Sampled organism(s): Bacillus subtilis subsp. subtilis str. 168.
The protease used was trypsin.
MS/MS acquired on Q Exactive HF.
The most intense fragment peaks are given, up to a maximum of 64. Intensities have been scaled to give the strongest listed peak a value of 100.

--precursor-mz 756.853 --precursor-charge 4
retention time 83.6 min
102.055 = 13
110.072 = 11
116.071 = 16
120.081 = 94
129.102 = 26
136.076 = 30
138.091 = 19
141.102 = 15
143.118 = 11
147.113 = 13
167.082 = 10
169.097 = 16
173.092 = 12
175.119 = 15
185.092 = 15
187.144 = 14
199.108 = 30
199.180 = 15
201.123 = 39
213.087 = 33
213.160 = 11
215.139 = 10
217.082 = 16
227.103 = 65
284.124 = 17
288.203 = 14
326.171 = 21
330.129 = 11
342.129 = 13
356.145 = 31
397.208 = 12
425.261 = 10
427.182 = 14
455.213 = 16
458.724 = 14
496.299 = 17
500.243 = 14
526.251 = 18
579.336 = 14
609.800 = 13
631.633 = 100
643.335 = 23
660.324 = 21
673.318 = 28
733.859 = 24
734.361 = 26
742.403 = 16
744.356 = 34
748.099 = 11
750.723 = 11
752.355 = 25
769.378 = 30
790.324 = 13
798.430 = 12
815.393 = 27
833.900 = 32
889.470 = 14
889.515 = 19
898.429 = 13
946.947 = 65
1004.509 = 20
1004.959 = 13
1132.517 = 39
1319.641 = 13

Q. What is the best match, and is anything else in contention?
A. APDIEFAATTDPEEAFTDVDFVM[Oxidation]AHIR [0.98]

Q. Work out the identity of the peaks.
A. y1 175.119, y2 288.203, y3 425.261, y4 496.299, y5 643.335, y6 742.403, y7 889.470, y10^2+ 609.800, y11 1319.641, y11^2+ 660.324, y12^2+ 733.859, y13^2+ 769.378, y14^2+ 833.900, y16^2+ 946.947, y16^3+ 631.633, b2 169.097, b3 284.124, b4 397.208, b5 526.251, b6 673.318, b7 744.356, b8 815.393, b11 1132.517, y5-64 579.336, a2 141.102, p-18^4+ 752.355, internal AT 173.092, internal PD-28 185.092, internal PE-28 199.108, internal PD 213.087, internal TD 217.082, internal PE 227.103, internal PDI 326.171, internal EEA 330.129, internal DPE 342.129, internal PEE 356.145, internal PEEA 427.182, internal PDIE 455.213, E immonium 102.055, H immonium 110.072, F immonium 120.081, y12^2+ M+1 734.361

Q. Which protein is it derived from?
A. Maltose-6'-phosphate glucosidase (glvA, P54716), residues 62 to 88.